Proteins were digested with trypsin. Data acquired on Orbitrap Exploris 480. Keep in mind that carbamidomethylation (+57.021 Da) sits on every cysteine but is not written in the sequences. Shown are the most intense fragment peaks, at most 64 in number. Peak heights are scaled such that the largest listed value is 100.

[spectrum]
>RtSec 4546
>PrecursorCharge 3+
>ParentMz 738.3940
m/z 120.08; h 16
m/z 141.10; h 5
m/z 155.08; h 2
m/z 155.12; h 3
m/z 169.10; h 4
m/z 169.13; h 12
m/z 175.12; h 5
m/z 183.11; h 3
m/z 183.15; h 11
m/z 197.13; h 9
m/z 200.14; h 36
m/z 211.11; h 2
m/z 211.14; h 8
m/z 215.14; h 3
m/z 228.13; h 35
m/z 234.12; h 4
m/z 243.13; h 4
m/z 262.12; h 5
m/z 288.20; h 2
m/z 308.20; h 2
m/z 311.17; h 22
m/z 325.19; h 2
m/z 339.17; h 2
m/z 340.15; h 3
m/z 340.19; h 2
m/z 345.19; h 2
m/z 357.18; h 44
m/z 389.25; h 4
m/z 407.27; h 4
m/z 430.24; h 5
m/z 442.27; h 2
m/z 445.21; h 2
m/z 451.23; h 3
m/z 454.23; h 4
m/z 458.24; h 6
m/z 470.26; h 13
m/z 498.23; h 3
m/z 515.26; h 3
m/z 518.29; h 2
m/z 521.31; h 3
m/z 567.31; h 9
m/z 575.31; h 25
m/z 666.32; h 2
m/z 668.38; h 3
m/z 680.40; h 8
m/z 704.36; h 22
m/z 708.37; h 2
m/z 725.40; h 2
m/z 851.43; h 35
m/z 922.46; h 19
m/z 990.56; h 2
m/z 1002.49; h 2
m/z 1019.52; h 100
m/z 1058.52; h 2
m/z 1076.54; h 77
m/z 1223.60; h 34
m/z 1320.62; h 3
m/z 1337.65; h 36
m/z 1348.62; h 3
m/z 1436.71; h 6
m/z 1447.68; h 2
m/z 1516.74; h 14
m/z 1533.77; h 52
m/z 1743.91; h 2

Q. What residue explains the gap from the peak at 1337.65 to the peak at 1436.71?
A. That is a gap of 99.06, so it matches valine (V) (residue mass 99.07).

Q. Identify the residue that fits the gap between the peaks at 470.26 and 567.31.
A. The distance between the peaks is 97.05, which fits the residue mass of proline (P), 97.05.

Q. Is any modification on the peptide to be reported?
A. No, none.

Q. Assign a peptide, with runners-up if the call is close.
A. NIEIPIPVNFGPAFEGETIR
Probability correct: 0.99

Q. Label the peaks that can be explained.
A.
120.08	immonium F
141.10	int PA-CO
155.08	int GP
169.10	int PA
169.13	int PV-CO
175.12	y1
183.15	int IP-CO
197.13	int PV
200.14	a2
211.11	b2-NH3
211.14	int IP
215.14	int TI
228.13	b2
234.12	int NF-CO
243.13	int IE
262.12	int NF
288.20	y2
308.20	int PIP
311.17	int PVN
339.17	b3-H2O
340.15	b3-NH3
340.19	int EIP
357.18	b3
389.25	y3
407.27	int PIPV
442.27	a4
445.21	int PAFE
458.24	int PVNF
470.26	b4
515.26	int PVNFG
518.29	y4
521.31	int PIPVN
567.31	b5
575.31	y5
668.38	int PIPVNF
680.40	b6
704.36	y6
851.43	y7
922.46	y8
990.56	b9
1002.49	y9-NH3
1019.52	y9
1058.52	y10-H2O
1076.54	y10
1223.60	y11
1320.62	y12-NH3
1337.65	y12
1436.71	y13
1516.74	y14-NH3
1533.77	y14
1743.91	y16

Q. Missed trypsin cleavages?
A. Zero.

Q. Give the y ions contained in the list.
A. y1, y2, y3, y4, y5, y6, y7, y8, y9, y10, y11, y12, y13, y14 and y16.

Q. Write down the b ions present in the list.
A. b2, b3, b4, b5, b6 and b9.